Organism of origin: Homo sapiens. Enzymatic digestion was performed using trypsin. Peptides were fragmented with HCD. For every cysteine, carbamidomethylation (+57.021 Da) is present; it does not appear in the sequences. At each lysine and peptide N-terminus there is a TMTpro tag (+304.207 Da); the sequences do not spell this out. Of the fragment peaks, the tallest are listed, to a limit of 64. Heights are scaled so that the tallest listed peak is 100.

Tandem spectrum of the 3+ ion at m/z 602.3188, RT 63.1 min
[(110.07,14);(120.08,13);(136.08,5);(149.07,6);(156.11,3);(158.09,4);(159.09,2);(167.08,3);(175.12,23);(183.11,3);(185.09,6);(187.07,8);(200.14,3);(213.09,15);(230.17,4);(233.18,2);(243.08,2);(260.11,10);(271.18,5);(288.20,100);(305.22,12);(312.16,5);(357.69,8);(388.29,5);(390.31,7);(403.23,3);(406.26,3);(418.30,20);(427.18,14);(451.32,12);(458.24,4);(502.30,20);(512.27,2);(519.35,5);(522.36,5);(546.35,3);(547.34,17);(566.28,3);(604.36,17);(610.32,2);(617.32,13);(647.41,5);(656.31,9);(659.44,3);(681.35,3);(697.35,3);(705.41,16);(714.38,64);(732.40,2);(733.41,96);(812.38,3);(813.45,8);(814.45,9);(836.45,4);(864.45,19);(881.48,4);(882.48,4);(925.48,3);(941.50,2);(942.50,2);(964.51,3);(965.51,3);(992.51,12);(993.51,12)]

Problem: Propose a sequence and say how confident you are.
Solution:
  IEGEMQVPDVDIR	99%

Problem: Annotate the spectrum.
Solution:
mz,ion
158.09,y1-NH3
175.12,y1
185.09,internal PD-CO
187.07,internal EG
213.09,internal PD
260.11,internal MQ
271.18,y2-NH3
288.20,y2
305.22,cleaved tag
312.16,internal VPD
357.69,y6++
390.31,a1
403.23,y3
418.30,b1
427.18,internal PDVD
502.30,y4
519.35,a2
547.34,b2
604.36,b3
617.32,y5
697.35,y6-NH3
705.41,a4
714.38,y6
733.41,b4
813.45,y7
836.45,a5
864.45,b5
941.50,y8
942.50,y8 isotope
964.51,a6
992.51,b6
993.51,b6 isotope

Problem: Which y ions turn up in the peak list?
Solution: y1, y2, y3, y4, y5, y6, y7 and y8.

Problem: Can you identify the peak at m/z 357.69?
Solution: The ion at m/z 357.69 is y6++, corresponding to the last 6 residues (PDVDIR), charge 2+.